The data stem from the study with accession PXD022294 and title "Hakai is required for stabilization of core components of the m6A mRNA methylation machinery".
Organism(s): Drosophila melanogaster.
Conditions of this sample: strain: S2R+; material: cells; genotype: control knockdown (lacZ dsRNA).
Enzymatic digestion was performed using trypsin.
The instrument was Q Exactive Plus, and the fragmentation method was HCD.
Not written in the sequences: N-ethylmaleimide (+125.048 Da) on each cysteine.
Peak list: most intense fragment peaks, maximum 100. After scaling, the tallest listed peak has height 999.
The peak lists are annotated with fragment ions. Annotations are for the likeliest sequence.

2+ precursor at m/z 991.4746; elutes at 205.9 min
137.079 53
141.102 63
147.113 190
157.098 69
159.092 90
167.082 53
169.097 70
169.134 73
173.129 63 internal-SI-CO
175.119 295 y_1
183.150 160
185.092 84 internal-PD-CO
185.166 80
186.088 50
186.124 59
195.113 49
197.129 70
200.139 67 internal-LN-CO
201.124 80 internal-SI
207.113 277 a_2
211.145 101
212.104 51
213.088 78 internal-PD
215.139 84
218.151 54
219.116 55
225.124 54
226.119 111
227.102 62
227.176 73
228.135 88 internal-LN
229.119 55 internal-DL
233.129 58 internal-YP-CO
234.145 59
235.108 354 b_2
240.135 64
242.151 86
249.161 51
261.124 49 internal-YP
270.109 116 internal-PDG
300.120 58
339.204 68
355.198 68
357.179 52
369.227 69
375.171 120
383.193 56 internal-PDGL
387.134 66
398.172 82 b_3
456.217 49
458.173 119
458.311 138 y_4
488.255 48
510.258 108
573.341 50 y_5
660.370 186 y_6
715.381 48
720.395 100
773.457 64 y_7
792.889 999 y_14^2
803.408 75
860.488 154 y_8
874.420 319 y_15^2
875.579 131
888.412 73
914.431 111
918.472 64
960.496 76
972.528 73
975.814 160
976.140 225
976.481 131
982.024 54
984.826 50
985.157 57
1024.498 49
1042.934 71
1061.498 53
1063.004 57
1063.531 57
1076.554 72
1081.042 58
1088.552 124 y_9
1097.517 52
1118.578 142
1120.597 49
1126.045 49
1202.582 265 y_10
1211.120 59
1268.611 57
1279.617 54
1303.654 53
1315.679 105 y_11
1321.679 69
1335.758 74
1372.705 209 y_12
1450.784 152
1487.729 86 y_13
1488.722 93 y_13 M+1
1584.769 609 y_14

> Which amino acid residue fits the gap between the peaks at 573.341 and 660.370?
The spacing of 87.029 matches serine (S), whose residue mass is 87.032.

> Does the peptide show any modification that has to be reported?
Negative.

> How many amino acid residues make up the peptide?
17 amino acid residues.

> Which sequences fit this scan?
SFYPDGLNCSISDLAVR, near certain